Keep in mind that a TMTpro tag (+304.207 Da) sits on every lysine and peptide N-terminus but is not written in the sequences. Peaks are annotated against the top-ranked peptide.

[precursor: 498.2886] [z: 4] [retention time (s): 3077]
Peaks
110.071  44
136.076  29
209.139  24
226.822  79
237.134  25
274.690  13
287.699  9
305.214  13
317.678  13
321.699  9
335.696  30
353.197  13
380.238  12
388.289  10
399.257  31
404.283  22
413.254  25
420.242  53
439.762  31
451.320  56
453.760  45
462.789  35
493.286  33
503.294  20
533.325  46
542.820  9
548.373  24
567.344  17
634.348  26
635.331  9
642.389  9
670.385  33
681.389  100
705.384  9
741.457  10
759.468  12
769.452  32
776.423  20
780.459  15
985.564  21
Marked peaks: y1 +K at 451.320; y2 +P at 548.373; y2 2+ at 274.690; y5 +GAT(-18.01) at 759.468; y5 2+ at 380.238; y7 +PE at 985.564; y7 2+ at 493.286; y8 2+ +V at 542.820; b1 +D at 420.242; b2 +I at 533.325; b3 +H at 670.385; b3 2+ at 335.696; b4 +V at 769.452; b5 2+ +H at 453.760; b6 2+ +V at 503.294; y5-H2O at 741.457; a3 at 642.389; internal HV-CO at 209.139; internal HV at 237.134; immonium H at 110.071; intact tag at 305.214
Candidates:
#1 DIHVHVPEGAT(-18.01)PK (high)
Formula: C78[13C]14H146N20[15N]4O24
Bond coverage: 9 of 12
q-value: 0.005
Observed mass: 1989.125 Da

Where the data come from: Peptides were generated by digestion with trypsin. Measurements were performed with Orbitrap Fusion Lumos as the instrument.